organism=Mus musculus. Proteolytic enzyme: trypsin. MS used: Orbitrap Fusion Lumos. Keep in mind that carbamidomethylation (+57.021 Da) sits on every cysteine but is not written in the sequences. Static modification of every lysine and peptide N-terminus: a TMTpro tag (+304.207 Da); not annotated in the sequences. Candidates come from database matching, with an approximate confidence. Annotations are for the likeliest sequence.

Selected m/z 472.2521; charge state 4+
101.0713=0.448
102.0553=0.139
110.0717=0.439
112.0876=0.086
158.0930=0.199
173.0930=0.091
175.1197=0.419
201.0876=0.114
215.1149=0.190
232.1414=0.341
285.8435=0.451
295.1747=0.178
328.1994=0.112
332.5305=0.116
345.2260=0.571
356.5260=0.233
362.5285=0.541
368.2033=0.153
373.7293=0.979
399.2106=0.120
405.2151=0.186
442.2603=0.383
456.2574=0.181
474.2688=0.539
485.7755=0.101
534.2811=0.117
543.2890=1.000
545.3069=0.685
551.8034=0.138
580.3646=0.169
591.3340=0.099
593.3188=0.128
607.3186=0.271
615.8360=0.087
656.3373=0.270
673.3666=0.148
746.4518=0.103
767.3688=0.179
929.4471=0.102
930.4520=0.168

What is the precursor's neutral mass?
Mass (neutral) 1884.979 Da, computed as (m/z − 1.00728) × 4.

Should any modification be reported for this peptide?
Negative.

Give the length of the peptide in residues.
The peptide has 14 residues.

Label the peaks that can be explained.
175.1197 [y1], 232.1414 [y2], 345.2260 [y3], 474.2688 [y4], 545.3069 [y5], 673.3666 [y6], 746.4518 [b4], 373.7293 [b4++], 442.2603 [b5++], 295.1747 [b5+++], 485.7755 [b6++], 543.2890 [b7++], 362.5285 [b7+++], 607.3186 [b8++], 405.2151 [b8+++], 158.0930 [y1-NH3], 215.1149 [y2-NH3], 328.1994 [y3-NH3], 456.2574 [y4-H2O], 656.3373 [y6-NH3], 534.2811 [b7-H2O++], 173.0930 [int. AE-CO], 201.0876 [int. AE], 101.0713 [imm. Q], 102.0553 [imm. E], 110.0717 [imm. H], 112.0876 [imm. R-NH3]

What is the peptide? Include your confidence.
1. LRGDHSDQQAELGR 99%

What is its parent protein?
Peroxisomal acyl-coenzyme A oxidase 3 (Acox3, Q9EPL9), residues 385 to 398.